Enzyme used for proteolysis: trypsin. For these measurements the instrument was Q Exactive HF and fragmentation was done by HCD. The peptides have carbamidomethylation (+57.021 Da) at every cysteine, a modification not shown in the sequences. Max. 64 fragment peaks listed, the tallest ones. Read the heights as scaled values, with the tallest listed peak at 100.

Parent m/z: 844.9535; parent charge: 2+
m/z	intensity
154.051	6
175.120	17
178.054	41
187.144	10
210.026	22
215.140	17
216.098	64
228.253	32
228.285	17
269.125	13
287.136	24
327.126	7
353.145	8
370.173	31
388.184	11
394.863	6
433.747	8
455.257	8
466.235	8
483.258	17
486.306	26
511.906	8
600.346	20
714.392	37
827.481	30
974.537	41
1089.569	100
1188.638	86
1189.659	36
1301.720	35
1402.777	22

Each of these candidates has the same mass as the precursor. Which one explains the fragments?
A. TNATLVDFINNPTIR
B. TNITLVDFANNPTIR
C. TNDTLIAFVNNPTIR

A - TNATLVDFINNPTIR.

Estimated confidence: firm, 99%
Marked peaks:
y1	175.120
int TL-CO	187.144
int TL	215.140
b2	216.098
b3-H2O	269.125
b3	287.136
b4-H2O	370.173
b4	388.184
b5-H2O	483.258
y4	486.306
b6	600.346
y6	714.392
y7	827.481
y8	974.537
b10	1089.569
y10	1188.638
y11	1301.720
y12	1402.777